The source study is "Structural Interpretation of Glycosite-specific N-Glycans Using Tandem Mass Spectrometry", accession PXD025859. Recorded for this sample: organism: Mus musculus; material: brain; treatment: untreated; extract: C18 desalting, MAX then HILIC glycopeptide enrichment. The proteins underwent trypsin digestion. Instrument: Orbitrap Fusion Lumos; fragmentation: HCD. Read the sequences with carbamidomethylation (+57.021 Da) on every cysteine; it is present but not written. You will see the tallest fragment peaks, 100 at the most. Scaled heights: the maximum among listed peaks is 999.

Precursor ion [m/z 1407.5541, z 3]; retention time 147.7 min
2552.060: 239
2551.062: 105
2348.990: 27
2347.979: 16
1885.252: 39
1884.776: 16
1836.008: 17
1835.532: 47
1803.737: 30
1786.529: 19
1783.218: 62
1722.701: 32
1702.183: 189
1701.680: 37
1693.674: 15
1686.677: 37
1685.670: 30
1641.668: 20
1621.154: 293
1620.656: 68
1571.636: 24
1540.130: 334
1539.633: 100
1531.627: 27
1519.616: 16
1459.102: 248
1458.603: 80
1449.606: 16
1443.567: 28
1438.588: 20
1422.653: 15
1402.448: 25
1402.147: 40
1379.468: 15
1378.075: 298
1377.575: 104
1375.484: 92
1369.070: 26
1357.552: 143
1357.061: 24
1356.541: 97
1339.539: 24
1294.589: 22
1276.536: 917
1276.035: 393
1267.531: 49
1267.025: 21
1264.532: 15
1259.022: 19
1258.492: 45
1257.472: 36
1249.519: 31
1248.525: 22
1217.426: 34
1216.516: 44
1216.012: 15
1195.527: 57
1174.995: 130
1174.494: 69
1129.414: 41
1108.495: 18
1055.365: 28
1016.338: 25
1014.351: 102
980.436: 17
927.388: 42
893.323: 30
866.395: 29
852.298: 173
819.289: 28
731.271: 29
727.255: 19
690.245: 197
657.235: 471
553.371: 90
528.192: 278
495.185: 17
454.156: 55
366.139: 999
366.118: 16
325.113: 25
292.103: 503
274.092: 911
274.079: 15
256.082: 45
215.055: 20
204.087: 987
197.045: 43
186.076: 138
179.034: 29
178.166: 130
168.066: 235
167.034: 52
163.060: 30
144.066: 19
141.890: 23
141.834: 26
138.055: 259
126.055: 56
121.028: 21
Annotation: {"b6": 727.255, "b8 +CE": 1016.338, "b9 +L": 1129.414, "b10 +Q": 1257.472, "b11 +V": 1356.541, "b12 +S": 1443.567, "b14 +GA": 1571.636, "b15 +N": 1685.670, "HexNAc fragment": 138.055, "HexNAc fragment": 144.066, "HexNAc-2H2O": 168.066, "HexNAc-H2O": 186.076, "HexNAc": 204.087, "NeuAc-H2O": 274.092, "NeuAc": 292.103, "HexHexNAc": 366.139, "Hex2HexNAc": 528.192, "HexHexNAcNeuAc": 657.235, "Y0++": 1174.494, "Y1++": 1276.035, "Y2++": 1377.575, "Y3++": 1458.603, "Y4++": 1539.633, "Y5++": 1620.656, "Y0": 2347.979, "Y1": 2551.062, "Y0++ isotope": 1174.995, "Y1++ isotope": 1276.536, "b11 isotope": 1357.552, "Y2++ isotope": 1378.075, "Y3++ isotope": 1459.102, "Y4++ isotope": 1540.130, "b15 isotope": 1686.677, "Y0 isotope": 2348.990, "Y1 isotope": 2552.060}
Putative IDs:
1. DEGDYFCELQVSGANPMSSNK, glycosylated (about 1873 Da of glycan, composition uncertain) (probable)
Precursor neutral mass: 4219.640 Da